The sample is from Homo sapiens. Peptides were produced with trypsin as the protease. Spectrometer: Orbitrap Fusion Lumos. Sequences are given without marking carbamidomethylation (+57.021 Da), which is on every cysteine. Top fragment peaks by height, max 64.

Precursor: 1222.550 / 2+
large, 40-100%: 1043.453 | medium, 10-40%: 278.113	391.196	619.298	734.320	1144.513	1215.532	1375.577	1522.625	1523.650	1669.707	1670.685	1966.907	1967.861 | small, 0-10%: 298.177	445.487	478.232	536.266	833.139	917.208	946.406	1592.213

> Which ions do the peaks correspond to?
619.298 y5, 734.320 y6, 946.406 y8, 1043.453 y9, 1144.513 y10, 1215.532 y11, 1375.577 y12, 1522.625 y13, 1669.707 y14, 1966.907 y17, 278.113 b2, 391.196 b3, 478.232 b4, 298.177 int. LSP

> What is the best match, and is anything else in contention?
* YNLSPSIFFCATPPDDGNLCR, 0.99

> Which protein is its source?
Sorbitol dehydrogenase (SORD, Q00796), residues 111 to 131.

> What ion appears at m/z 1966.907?
The ion observed at m/z 1966.907 is y17. It represents the last 17 residues (PSIFFCATPPDDGNLCR), charge 1+.